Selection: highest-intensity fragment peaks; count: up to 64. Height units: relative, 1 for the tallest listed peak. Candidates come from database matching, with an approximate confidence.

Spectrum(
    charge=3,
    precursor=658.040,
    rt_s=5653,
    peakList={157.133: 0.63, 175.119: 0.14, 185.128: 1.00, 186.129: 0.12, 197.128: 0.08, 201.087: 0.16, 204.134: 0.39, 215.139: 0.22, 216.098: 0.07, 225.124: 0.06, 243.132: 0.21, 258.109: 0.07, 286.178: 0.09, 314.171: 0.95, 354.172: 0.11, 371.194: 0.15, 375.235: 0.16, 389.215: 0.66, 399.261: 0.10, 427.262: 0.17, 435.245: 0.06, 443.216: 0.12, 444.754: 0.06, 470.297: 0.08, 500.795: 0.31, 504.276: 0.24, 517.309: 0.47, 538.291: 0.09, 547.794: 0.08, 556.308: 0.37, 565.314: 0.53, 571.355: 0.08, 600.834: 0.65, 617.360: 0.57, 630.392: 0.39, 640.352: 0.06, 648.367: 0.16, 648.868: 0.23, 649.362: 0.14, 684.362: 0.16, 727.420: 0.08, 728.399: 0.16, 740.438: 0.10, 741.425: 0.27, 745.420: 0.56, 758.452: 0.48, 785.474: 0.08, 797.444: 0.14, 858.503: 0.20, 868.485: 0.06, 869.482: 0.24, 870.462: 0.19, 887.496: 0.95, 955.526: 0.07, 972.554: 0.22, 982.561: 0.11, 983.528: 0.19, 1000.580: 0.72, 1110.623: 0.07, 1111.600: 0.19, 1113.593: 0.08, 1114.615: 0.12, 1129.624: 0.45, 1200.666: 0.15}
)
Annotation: 175.119: y1 +R, 375.235: y3 +SL, 504.276: y4 +E, 617.360: y5 +L, 745.420: y6 +Q, 858.503: y7 +L, 972.554: y8 +N, 470.297: b4, 571.355: b5 +T, 286.178: b5++, 785.474: b7 +IT, 1000.580: b9 +SQ, 500.795: b9++, 1114.615: b10 +N, 727.420: y6-H2O, 728.399: y6-NH3, 955.526: y8-NH3, 982.561: b9-H2O, 983.528: b9-NH3, 371.194: internal QLE
Top hit: LDKLTITSQNLQLESLR 99%
Mods: none | Elemental formula: C85H150N24O29 | Calculated mass: 1971.1001 Da | Explained intensity: 27% | Protein's organism: Mus musculus | Stretches of unproven order: L1-L4, I6-T7, S8-Q9, S15-L16

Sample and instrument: This sample is of Mus musculus origin. The digestion used trypsin. The instrument in this experiment was Orbitrap Exploris 480; ions were fragmented by HCD.